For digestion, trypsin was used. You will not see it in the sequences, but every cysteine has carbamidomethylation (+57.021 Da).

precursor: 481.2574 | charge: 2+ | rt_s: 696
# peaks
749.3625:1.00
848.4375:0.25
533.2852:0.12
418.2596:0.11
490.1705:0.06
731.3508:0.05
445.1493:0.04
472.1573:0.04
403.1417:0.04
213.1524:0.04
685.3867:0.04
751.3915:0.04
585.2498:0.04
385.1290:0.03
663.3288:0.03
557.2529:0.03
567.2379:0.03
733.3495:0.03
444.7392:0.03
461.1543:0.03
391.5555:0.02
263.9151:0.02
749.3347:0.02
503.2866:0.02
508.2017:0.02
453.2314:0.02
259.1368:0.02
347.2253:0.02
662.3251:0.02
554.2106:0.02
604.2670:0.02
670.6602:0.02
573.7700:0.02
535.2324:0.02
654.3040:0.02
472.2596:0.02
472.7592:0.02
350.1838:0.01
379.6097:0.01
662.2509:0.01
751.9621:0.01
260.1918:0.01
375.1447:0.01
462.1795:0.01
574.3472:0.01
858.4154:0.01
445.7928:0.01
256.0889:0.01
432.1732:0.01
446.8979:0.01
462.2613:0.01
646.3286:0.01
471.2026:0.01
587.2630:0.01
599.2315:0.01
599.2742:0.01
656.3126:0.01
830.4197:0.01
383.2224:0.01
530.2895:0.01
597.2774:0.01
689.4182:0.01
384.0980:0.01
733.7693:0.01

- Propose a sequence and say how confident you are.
  LVSEDASIK [0.99]

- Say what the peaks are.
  {"213.1524": "b2", "260.1918": "y2", "347.2253": "y3", "403.1417": "internal SEDA", "418.2596": "y4", "472.2596": "parent-H2O 2+", "472.7592": "parent-H2O 2+ isotope", "533.2852": "y5", "597.2774": "b6-H2O", "662.3251": "y6", "731.3508": "y7-H2O", "749.3625": "y7", "830.4197": "y8-H2O", "848.4375": "y8"}

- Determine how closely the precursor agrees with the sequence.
  The error is -13.0 ppm relative to the theoretical m/z of 481.2637.

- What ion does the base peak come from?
  mz=749.3625; ion=y7; description=the last 7 residues (SEDASIK), charge 1+

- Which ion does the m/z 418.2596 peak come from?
  For m/z 418.2596, the assignment is y4: the last 4 residues (ASIK), charge 1+.